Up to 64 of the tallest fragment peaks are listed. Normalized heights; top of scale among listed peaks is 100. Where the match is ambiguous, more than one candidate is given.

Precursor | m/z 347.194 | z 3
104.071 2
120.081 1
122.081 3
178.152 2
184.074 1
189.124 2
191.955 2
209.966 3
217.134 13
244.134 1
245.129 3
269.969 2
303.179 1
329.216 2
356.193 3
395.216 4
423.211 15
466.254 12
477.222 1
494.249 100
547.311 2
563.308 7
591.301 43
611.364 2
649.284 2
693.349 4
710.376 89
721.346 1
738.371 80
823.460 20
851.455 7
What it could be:
1. REHAPFLVA (prob. 0.99)
Modified residues: none
Share of listed intensity explained: 93%
Protein match: Patatin-like phospholipase domain-containing protein 2 (PNPLA2, Q96AD5)
Organism: Homo sapiens
Neutral mass: 1038.560 Da
Identified fragments: immonium F 120.081, y2 189.124, int PF-CO 217.134, int PF 245.129, a3 395.216, b3 423.211, a4 466.254, b4-NH3 477.222, b4 494.249, a5 563.308, b5 591.301, a6 710.376, b6-NH3 721.346, b6 738.371, a7 823.460, b7 851.455

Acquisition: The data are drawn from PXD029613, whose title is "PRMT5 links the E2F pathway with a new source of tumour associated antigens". Origin (species): Homo sapiens. Sample conditions: strain: HCT116; material: colon cancer cells. The experiment did not involve protease digestion of the sample. Measured on Orbitrap Fusion Lumos.